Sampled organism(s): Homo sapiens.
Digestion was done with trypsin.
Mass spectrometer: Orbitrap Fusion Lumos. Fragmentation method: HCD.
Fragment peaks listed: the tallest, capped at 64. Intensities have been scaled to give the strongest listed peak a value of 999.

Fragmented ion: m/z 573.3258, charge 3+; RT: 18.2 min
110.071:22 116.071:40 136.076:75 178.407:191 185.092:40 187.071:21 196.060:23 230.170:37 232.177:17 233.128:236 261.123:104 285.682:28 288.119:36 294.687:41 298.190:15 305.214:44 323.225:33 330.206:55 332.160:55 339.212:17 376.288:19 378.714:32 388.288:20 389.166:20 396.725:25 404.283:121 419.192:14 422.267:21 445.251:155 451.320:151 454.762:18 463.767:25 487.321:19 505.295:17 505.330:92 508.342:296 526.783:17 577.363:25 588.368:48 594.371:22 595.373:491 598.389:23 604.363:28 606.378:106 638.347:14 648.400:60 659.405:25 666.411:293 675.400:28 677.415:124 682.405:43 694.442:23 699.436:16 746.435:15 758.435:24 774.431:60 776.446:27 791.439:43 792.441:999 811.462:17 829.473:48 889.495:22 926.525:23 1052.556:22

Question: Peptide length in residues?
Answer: 11 amino acid residues.

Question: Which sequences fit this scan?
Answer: [TMTpro]-VTTADPYASGK[TMTpro]
Probability: 0.99
Lower-ranked matches: none

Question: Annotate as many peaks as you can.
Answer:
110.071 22 none
116.071 40 none
136.076 75 Imm-Y
178.407 191 none
185.092 40 none
187.071 21 internal AD
196.060 23 none
230.170 37 none
232.177 17 none
233.128 236 internal PY-CO
261.123 104 internal PY
285.682 28 none
288.119 36 internal TAD
294.687 41 none
298.190 15 y3++
305.214 44 tag ion
323.225 33 none
330.206 55 none
332.160 55 internal PYA
339.212 17 none
376.288 19 a1
378.714 32 none
388.288 20 none
389.166 20 internal TTAD
396.725 25 none
404.283 121 b1
419.192 14 internal PYAS
422.267 21 none
445.251 155 none
451.320 151 y1
454.762 18 y6-H2O++
463.767 25 y6++
487.321 19 b2-H2O
505.295 17 none
505.330 92 b2
508.342 296 y2
526.783 17 none
577.363 25 y3-H2O
588.368 48 b3-H2O
594.371 22 none
595.373 491 y3
598.389 23 none
604.363 28 none
606.378 106 b3
638.347 14 none
648.400 60 y4-H2O
659.405 25 b4-H2O
666.411 293 y4
675.400 28 none
677.415 124 b4
682.405 43 none
694.442 23 none
699.436 16 none
746.435 15 none
758.435 24 none
774.431 60 b5-H2O
776.446 27 none
791.439 43 none
792.441 999 b5
811.462 17 y5-H2O
829.473 48 y5
889.495 22 b6
926.525 23 y6
1052.556 22 b7

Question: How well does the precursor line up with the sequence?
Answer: Computed m/z 573.3254, giving +0.7 ppm error.

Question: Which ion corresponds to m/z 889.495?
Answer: m/z 889.495: b6, the first 6 residues (VTTADP), charge 1+.

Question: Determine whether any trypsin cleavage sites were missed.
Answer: No missed sites.